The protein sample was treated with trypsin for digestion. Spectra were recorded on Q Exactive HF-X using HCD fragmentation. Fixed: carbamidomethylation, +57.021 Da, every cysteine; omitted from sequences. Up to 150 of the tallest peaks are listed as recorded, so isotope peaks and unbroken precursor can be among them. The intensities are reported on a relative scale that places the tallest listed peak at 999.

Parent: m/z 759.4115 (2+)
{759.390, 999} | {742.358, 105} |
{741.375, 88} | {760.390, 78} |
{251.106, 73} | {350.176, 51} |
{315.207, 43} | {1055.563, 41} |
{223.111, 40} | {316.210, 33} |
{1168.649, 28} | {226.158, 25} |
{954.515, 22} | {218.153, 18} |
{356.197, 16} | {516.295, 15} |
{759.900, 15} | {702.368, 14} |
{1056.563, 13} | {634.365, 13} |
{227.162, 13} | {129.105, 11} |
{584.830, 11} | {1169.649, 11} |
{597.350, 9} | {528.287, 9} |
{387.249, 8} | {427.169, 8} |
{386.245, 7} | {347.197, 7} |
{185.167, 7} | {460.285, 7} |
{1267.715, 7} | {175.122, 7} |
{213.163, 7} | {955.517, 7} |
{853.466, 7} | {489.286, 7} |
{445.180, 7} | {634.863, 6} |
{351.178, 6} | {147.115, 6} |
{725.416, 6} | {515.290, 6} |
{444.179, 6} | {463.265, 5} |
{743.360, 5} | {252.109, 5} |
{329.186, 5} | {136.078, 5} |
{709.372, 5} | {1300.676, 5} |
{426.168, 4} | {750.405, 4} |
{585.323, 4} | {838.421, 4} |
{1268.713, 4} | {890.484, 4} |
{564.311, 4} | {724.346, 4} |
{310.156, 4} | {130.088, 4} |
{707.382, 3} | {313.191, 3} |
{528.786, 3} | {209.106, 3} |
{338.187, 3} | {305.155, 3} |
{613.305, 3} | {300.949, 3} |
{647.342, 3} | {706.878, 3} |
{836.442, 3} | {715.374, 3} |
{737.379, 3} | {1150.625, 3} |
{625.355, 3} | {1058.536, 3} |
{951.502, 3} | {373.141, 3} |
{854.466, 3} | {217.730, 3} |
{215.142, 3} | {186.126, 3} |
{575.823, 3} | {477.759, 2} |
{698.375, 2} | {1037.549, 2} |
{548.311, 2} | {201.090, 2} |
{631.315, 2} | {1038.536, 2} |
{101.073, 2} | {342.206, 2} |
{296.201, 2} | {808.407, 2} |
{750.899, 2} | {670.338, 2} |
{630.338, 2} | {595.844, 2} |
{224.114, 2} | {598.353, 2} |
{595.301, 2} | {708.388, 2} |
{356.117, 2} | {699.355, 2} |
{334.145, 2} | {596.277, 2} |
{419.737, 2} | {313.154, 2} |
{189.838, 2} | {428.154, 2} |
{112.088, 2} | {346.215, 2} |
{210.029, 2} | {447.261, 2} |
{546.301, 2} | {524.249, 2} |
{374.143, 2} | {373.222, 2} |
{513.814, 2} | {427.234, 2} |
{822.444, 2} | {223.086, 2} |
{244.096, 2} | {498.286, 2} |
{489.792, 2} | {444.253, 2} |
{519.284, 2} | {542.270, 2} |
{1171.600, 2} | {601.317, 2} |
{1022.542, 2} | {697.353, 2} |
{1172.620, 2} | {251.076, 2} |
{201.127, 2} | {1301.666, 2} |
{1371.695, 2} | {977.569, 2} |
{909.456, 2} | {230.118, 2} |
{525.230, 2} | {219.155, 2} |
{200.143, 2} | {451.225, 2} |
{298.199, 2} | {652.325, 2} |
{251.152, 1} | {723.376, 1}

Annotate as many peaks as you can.
147.115 [y(1)], 218.153 [y(2)], 347.197 [y(3)], 460.285 [y(4)], 597.350 [y(5)], 853.466 [y(7)], 427.234 [y(7)^2+], 954.515 [y(8)], 477.759 [y(8)^2+], 1055.563 [y(9)], 528.287 [y(9)^2+], 1168.649 [y(10)], 584.830 [y(10)^2+], 1267.715 [y(11)], 634.365 [y(11)^2+], 251.106 [b(2)], 350.176 [b(3)], 463.265 [b(4)], 564.311 [b(5)], 1058.536 [b(9)], 1300.676 [b(11)], 129.105 [y(1)-H2O], 130.088 [y(1)-NH3], 200.143 [y(2)-H2O], 201.127 [y(2)-NH3], 329.186 [y(3)-H2O], 836.442 [y(7)-NH3], 1037.549 [y(9)-H2O], 1038.536 [y(9)-NH3], 519.284 [y(9)-H2O^2+], 575.823 [y(10)-H2O^2+], 625.355 [y(11)-H2O^2+], 546.301 [b(5)-H2O], 223.111 [a(2)], 750.405 [precursor-H2O^2+], 185.167 [int(VL-CO)], 201.090 [int(EA)], 213.163 [int(VL)], 215.142 [int(LT)], 230.118 [int(TQ)], 251.152 [int(HL)], 444.253 [int(LTTQ)], 101.073 [immonium Q], 136.078 [immonium Y], 219.155 [y(2) M+1], 224.114 [a(2) M+1], 252.109 [b(2) M+1], 351.178 [b(3) M+1], 528.786 [y(9)^2+ M+1], 598.353 [y(5) M+1], 634.863 [y(11)^2+ M+1], 854.466 [y(7) M+1], 955.517 [y(8) M+1], 1056.563 [y(9) M+1], 1169.649 [y(10) M+1], 1268.713 [y(11) M+1]

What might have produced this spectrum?
SYVLTTQQHLEAK
Probability: 99%